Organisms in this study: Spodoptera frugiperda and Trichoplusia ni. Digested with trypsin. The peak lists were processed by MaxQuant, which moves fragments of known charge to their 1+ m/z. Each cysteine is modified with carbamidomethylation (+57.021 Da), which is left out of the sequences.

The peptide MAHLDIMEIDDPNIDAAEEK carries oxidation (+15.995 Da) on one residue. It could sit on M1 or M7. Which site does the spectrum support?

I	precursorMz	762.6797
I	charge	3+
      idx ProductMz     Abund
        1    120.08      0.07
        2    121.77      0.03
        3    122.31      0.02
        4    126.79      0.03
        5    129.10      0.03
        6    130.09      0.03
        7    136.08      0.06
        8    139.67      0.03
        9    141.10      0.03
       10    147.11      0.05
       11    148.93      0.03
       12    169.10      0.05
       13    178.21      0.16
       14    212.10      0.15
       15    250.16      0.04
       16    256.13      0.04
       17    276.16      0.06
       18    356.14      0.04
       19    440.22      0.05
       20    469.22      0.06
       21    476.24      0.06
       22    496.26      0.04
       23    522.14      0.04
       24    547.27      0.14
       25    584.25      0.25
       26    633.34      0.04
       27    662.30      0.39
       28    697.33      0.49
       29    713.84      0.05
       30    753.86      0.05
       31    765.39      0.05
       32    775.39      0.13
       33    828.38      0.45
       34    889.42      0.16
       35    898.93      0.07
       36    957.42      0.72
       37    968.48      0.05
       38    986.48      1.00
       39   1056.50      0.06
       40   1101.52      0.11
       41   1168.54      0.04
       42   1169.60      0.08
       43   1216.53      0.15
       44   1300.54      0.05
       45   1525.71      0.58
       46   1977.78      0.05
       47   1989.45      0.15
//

The signal assigned to b3 at 356.14, b4 at 469.22 and b6 at 697.33 is compatible with M1 and not with M7. M1 bears the modification, and the peptide is M[Oxidation]AHLDIMEIDDPNIDAAEEK.

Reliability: 0.99
Ions assigned:
| m/z | ion |
|---|---|
| 986.48 | y9 |
| 957.42 | b8 |
| 697.33 | b6 |
| 828.38 | b7 |
| 662.30 | y6 |
| 584.25 | b5 |
| 889.42 | y8 |
| 1216.53 | y11 |
| 212.10 | internal PN |
| 547.27 | y5 |
| 775.39 | y7 |
| 1101.52 | y10 |
| 469.22 | b4 |
| 476.24 | y4 |
| 276.16 | y2 |
| 147.11 | y1 |
| 440.22 | internal DPNI |
| 968.48 | y9-H2O |
| 1300.54 | b11 |
| 356.14 | b3 |
| 130.09 | y1-NH3 |
| 129.10 | y1-H2O |